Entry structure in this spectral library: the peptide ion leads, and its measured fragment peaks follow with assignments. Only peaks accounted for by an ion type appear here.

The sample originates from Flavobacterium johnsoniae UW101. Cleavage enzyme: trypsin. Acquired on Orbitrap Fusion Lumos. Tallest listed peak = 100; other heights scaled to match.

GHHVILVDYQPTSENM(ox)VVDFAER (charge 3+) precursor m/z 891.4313
<pre>
1446.685,100 <y13-CH4SO>
736.364,93 <y6>
522.268,87 <y4>
871.479,84 <b8>
637.295,77 <y5>
657.385,77 <b6>
431.216,77 <b4>
835.432,69 <y7>
544.300,67 <b5>
1162.595,59 <b10>
756.453,59 <b7>
332.147,56 <b3>
1510.685,54 <y13>
314.136,49 <b3-H2O>
1032.512,49 <y9-CH4SO>
1248.587,48 <y11-CH4SO>
1034.538,42 <b9>
251.103,32 <internal-DY-CO>
175.119,30 <y1>
1312.587,30 <y11>
1096.511,29 <y9>
755.849,26 <y13^2>
436.244,25 <b8^2>
918.468,24 <y8-CH4SO>
1161.555,20 <y10-CH4SO>
375.199,19 <y3>
1349.633,18 <y12-CH4SO>
1225.551,16 <y10>
171.113,16 <internal-PT-CO>
199.108,16 <internal-PT>
292.129,16 <internal-YQ>
982.465,14 <y8>
304.162,14 <y2>
181.097,14 <internal-PT-H2O>
463.304,14 <internal-HVIL>
350.219,14 <internal-HVI>
1493.674,13 <y13-H2O isotope>
1413.639,13 <y12>
195.088,13 <b2>
403.221,13 <a4>
279.097,12 <internal-DY>
237.135,12 <internal-HV>
1006.548,12 <a9>
629.389,12 <a6>
516.305,12 <a5>
517.777,11 <b9^2>
1492.674,11 <y13-H2O>
185.165,11 <internal-VI-CO>
262.086,11 <internal-NM(ox)>
328.188,10 <internal-LVD>
209.140,10 <internal-HV-CO>
227.176,9 <internal-IL>
415.183,9 <internal-PTSE>
529.226,8 <internal-PTSEN>
213.160,8 <internal-VI>
329.195,8 <b6^2>
639.373,8 <b6-H2O>
</pre>
Confidence in the match: 98%

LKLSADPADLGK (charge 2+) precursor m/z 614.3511
<pre>
129.102,100 <y1-H2O>
600.335,66 <y6>
986.516,62 <y10>
873.431,34 <y9>
242.186,32 <b2>
272.160,18 <internal-LSA>
355.271,18 <b3>
715.362,13 <y7>
147.113,12 <y1>
317.219,10 <y3>
204.134,8 <y2>
911.482,7 <b9>
786.397,7 <y8>
557.812,7 <y11^2>
432.245,7 <y4>
968.514,7 <y10-H2O>
397.208,6 <internal-PADL>
284.125,6 <internal-ADP>
130.086,4 <y1-NH3>
</pre>
Confidence in the match: 99%

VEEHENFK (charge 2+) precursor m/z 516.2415
<pre>
129.102,100 <y1-H2O>
110.071,84 <imm. H>
201.123,61 <a2>
803.366,51 <y6>
147.112,38 <y1>
229.118,37 <b2>
674.322,32 <y5>
457.704,30 <y7-H2O^2>
537.266,24 <y4>
120.080,21 <imm. F>
785.354,21 <y6-H2O>
337.666,20 <y5^2>
294.181,16 <y2>
130.086,13 <y1-NH3>
102.054,9 <imm. E>
</pre>
Confidence in the match: 99%

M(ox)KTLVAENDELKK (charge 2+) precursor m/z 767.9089
<pre>
946.482,100 <y8>
1259.682,83 <y11>
276.137,65 <b2>
129.102,62 <y1-H2O>
1045.550,60 <y9>
1158.635,59 <y10>
212.139,50 <b2-CH4SO>
377.185,29 <b3>
275.207,26 <y2>
735.913,24 <precursor-CH4SO^2>
875.444,20 <y7>
589.336,18 <b5>
1241.674,15 <y11-H2O>
147.112,13 <y1>
517.335,13 <y4>
388.290,12 <y3>
746.402,11 <y6>
371.228,10 <internal-ELK>
490.267,10 <b4>
257.196,9 <y2-H2O>
259.111,9 <b2-NH3>
472.204,8 <internal-NDEL>
630.345,8 <y11^2>
313.186,8 <b3-CH4SO>
359.174,8 <b3-H2O>
1028.543,8 <y9-H2O isotope>
525.339,7 <b5-CH4SO>
215.139,7 <internal-TL>
1027.542,7 <y9-H2O>
1147.536,7 <b10>
359.118,6 <internal-END>
499.323,6 <y4-H2O>
130.086,6 <y1-NH3>
430.156,6 <internal-AEND>
242.186,6 <internal-LK>
258.126,5 <b2-H2O>
</pre>
Confidence in the match: 99%